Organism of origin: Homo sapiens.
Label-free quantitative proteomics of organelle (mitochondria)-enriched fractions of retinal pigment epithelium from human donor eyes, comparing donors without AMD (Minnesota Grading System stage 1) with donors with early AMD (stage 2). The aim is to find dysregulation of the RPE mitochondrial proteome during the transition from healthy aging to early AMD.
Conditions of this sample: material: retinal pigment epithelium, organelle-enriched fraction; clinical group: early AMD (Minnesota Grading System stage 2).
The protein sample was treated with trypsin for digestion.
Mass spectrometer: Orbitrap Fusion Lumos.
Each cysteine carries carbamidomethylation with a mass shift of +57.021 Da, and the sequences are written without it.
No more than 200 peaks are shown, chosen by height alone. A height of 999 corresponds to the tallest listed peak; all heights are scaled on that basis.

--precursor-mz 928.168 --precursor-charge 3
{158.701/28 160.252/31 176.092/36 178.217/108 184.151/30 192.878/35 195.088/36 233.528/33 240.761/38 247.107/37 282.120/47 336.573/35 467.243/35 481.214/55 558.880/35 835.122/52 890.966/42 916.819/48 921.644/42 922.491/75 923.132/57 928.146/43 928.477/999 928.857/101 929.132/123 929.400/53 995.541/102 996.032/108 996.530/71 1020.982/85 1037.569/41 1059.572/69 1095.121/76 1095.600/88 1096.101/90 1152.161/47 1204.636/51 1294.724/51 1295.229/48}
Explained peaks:
995.54,y(19)(2+)
1095.12,y(21)(2+)
922.49,prec-NH3(3+)
1059.57,y(20)(2+)
481.21,b(5)
1294.72,y(25)(2+)
1204.64,y(12)
1295.23,y(25)(2+) 13C
282.12,b(3)
195.09,b(2)
Hits:
1. GHSAQIAKPIRPGQHPAASPTHPSAIR [0.90]
PTMs: none
Monoisotopic mass: 2781.4899 Da
Share of listed intensity explained: 19%
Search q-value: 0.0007
Source protein: Kinesin-1 heavy chain (KIF5B, P33176)
Neutral mass: 2781.482 Da
Order not fixed by the main ion series: G1-H2, A4-Q5, P9-H15, P16-R27